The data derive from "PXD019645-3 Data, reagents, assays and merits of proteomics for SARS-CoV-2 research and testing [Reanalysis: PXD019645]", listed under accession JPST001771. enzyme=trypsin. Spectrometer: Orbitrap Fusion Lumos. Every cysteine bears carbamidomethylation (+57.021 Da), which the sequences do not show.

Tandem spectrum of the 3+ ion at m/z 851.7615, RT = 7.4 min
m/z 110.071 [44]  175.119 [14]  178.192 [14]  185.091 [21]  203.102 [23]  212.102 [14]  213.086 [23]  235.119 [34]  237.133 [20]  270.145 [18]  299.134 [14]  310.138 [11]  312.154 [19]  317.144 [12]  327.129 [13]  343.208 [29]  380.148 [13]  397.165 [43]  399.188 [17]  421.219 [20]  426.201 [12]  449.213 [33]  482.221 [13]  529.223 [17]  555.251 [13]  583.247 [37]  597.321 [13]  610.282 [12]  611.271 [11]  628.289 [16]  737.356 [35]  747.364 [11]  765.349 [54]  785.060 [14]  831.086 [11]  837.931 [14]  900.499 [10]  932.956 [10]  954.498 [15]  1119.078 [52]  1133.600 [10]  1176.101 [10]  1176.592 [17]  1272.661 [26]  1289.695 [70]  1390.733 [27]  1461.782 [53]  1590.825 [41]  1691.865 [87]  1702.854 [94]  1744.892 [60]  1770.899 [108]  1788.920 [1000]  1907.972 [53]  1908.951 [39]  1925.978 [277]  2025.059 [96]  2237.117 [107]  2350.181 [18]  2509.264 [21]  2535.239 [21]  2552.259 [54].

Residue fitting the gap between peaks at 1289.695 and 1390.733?
Measured gap 101.038 versus residue mass 101.048: a match to threonine (T).

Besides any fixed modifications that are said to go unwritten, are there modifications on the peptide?
No reportable modification.

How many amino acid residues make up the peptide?
Residues: 24.

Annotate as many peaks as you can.
y1 = 175.12, y3 = 343.21, y12 = 1289.70, y13 = 1390.73, y14 = 1461.78, y15 = 1590.83, y16 = 1691.87, y17 = 1788.92, y18 = 1925.98, y19 = 2025.06, y21 = 2237.12, y21 2+ = 1119.08, y22 2+ = 1176.10, b2 = 203.10, b3 = 317.14, b5 = 529.22, b6 = 628.29, b7 = 765.35, b9 2+ = 482.22, y8-NH3 = 900.50, y12-NH3 = 1272.66, y16-NH3 2+ = 837.93, y17-H2O = 1770.90, y18-H2O = 1907.97, y18-NH3 = 1908.95, y18-H2O 2+ = 954.50, b2-H2O = 185.09, b3-H2O = 299.13, b4-NH3 = 397.17, b6-H2O = 610.28, b6-NH3 = 611.27, a7 = 737.36, int NP = 212.10, int PD = 213.09, int HP = 235.12, int VH = 237.13, int ATP = 270.15, int PDV = 312.15, int NPD = 327.13, int PTEA = 399.19, int PDVH = 449.21, imm(H) = 110.07

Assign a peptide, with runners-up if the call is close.
1. TTNPDVHPTEATPSSTFTGIRPAR (99%)

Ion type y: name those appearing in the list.
y1, y3, y12, y13, y14, y15, y16, y17, y18, y19, y21 and y22.

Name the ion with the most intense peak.
m/z 1788.920 = y17; the last 17 residues (PTEATPSSTFTGIRPAR), charge 1+.